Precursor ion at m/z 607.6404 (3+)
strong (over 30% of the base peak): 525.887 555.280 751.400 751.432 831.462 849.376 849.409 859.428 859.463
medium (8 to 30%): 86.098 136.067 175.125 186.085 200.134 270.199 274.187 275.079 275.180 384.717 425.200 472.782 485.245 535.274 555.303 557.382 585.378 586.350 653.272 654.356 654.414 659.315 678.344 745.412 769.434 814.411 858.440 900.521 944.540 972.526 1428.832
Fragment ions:
ion	m/z
y2 +VR	274.187
y5 +PS[Phospho]D	653.272
y7 +PV	849.376
y7 2+	425.200
b2 +RL	270.199
b5 +LTT	585.378
b6 +C[Carbamidomethyl]	745.412
b7 +N	859.463
b8 +I	972.526
y5-H3PO4	555.280
y6-H3PO4	654.356
y7-H3PO4	751.400
a5	557.382
a7	831.462
a8	944.540
L/I immonium	86.098
Candidates: {"RLLTTC[Carbamidomethyl]NIPVPS[Phospho]DVR": "99%"}
Mods: carbamidomethylation on C6 and phosphorylation on S12 | Theoretical neutral mass: 1819.9016 Da | Explained intensity: 52% | Protein match: Phosphoglycerate kinase (pgk, Q8XD03) | Residues: 244-258 | Taxon: Escherichia coli | Observed mass: 1819.899 Da

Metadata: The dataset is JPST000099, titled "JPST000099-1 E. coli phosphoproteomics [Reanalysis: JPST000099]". The specimen is from Escherichia coli. Conditions of this sample: extract: phosphopeptide enrichment. Protein cleavage by trypsin. Measurements were performed with TripleTOF 5600 as the instrument.